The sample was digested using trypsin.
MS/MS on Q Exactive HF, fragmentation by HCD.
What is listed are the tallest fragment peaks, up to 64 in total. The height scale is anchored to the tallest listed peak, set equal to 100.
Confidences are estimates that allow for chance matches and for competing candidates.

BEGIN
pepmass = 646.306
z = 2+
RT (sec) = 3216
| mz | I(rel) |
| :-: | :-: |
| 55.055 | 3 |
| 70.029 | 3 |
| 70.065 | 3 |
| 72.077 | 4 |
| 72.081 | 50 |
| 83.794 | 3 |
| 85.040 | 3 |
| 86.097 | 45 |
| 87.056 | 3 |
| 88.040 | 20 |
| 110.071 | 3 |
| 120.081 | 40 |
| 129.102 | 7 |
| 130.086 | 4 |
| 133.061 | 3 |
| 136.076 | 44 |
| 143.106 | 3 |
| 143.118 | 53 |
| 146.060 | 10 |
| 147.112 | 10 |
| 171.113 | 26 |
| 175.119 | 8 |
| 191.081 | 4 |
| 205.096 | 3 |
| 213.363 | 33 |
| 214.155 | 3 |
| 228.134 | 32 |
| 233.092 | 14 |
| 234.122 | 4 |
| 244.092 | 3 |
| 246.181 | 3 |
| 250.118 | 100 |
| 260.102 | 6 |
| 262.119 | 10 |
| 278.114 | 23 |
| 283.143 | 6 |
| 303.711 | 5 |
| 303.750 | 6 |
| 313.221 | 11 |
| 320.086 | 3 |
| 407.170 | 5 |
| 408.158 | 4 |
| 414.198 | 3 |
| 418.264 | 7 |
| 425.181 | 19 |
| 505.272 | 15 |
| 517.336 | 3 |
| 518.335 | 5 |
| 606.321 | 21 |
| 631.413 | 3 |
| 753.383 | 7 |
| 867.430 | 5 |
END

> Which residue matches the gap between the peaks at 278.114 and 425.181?
With a residue mass of 147.068, phenylalanine (F) matches the gap of 147.067.

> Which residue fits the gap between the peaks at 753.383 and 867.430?
Between the peaks lies a gap of 114.047, matching asparagine (N), for which the residue mass is 114.043.

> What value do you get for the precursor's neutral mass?
1290.597 Da, where the mass equals 2 times (m/z − 1.00728).

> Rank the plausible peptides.
NYFNFTGTATR, confident, 99%

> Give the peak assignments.
87.06  a1
120.08  immonium F
136.08  immonium Y
175.12  y1
234.12  internal FN-CO
250.12  a2
260.10  b2-H2O
262.12  internal FN
278.11  b2
407.17  b3-H2O
408.16  b3-NH3
425.18  b3
505.27  y5
606.32  y6
753.38  y7
867.43  y8

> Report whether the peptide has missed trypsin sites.
Missed cleavages: none.

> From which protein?
DUF805 domain-containing protein (FTRO_0041790, A0A3F3GZW9), residues 13 to 23.

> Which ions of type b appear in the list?
b2 and b3.